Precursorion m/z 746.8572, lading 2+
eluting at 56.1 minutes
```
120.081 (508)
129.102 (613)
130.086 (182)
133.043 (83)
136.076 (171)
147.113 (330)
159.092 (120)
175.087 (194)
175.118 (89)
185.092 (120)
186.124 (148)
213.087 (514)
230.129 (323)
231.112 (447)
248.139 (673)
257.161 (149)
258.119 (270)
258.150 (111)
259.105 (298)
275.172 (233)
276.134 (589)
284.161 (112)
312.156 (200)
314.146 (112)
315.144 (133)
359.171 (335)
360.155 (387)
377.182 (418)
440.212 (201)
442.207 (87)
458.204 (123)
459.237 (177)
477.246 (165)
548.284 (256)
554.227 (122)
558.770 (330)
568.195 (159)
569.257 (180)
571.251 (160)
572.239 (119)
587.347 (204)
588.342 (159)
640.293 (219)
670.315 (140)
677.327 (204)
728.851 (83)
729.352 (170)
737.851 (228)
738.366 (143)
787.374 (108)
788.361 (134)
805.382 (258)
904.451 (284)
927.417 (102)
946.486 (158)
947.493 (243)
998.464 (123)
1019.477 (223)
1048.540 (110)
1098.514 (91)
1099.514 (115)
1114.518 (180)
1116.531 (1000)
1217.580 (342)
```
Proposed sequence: QFTPDVQEAW[+15.9949]QK
Certainty: 90%
Modified residues: oxidation on W10
Chemical formula: C67H97N17O22
Calculated mass: 1491.6994 Da
Mass error: +0.3 ppm
Matched intensity: 72%
Bond coverage: 10 of 11
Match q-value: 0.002
Precursor neutral mass: 1491.700 Da
Identified fragments:
* 147.113 = y1
* 275.172 = y2
* 477.246 = y3
* 548.284 = y4
* 677.327 = y5
* 805.382 = y6
* 904.451 = y7
* 1019.477 = y8
* 1116.531 = y9
* 558.770 = y9++
* 1217.580 = y10
* 276.134 = b2
* 377.182 = b3
* 129.102 = y1-H2O
* 130.086 = y1-NH3
* 257.161 = y2-H2O
* 459.237 = y3-H2O
* 787.374 = y6-H2O
* 788.361 = y6-NH3
* 1098.514 = y9-H2O
* 1099.514 = y9-NH3
* 259.105 = b2-NH3
* 359.171 = b3-H2O
* 360.155 = b3-NH3
* 571.251 = b5-H2O
* 572.239 = b5-NH3
* 670.315 = b6-H2O
* 927.417 = b8-H2O
* 998.464 = b9-H2O
* 248.139 = a2
* 737.851 = p-H2O++
* 185.092 = internal-PD-CO
* 213.087 = internal-PD
* 312.156 = internal-PDV
* 440.212 = internal-PDVQ
* 569.257 = internal-PDVQE
* 640.293 = internal-PDVQEA
* 120.081 = Imm-F
* 159.092 = Imm-W

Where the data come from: The material is from Dicentrarchus labrax. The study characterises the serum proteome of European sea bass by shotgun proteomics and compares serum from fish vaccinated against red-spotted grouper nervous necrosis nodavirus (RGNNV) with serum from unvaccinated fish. Conditions of this sample: material: blood serum. The digest was prepared with trypsin. Spectra from Orbitrap Exploris 480.